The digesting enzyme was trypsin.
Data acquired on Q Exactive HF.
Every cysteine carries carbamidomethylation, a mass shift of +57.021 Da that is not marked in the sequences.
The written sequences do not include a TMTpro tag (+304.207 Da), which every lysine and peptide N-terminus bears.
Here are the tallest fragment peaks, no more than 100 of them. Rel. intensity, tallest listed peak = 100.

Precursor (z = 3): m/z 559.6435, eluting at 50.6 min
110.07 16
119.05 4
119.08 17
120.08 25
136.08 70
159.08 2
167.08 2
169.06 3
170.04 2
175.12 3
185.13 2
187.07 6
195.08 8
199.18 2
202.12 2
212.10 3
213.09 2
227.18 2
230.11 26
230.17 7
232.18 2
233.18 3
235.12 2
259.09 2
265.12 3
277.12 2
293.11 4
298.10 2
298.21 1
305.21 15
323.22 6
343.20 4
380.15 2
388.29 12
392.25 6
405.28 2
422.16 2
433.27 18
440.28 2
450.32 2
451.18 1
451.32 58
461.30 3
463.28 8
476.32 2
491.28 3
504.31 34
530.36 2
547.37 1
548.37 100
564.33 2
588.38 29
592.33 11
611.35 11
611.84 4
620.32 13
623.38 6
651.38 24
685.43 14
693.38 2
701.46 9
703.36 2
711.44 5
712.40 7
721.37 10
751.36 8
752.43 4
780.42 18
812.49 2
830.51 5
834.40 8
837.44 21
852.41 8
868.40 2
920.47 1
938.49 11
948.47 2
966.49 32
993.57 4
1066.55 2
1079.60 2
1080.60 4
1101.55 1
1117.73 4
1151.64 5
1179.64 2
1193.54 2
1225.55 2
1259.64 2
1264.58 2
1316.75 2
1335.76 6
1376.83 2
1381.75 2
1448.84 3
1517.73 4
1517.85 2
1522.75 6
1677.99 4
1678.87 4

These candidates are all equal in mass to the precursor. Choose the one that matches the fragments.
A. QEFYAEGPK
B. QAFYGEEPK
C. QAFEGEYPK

QAFEGEYPK (C).

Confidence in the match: firm, 99%
Ion assignments: 548.37 [y2]; 136.08 [immonium Y]; 451.32 [y1]; 504.31 [b2]; 966.49 [b6]; 120.08 [immonium F]; 651.38 [b3]; 837.44 [b5]; 433.27 [b1]; 780.42 [b4]; 305.21 [intact tag]; 938.49 [a6]; 187.07 [int(EG)]; 623.38 [a3]; 711.44 [y3]; 293.11 [int(EY)]; 752.43 [a4]; 265.12 [int(EY-CO)]; 169.06 [int(EG-H2O)]; 277.12 [int(FE)]; 476.32 [a2]; 405.28 [a1]; 159.08 [int(EG-CO)]; 530.36 [y2-H2O]; 948.47 [b6-H2O]
Apparently also in the isolation window: GEEMTLTCK (3+, m/z 559.63): 491.28 [b2]; 611.35 [y2]; 620.32 [b3]; 712.40 [y3]; 751.36 [b4]; 852.41 [b5]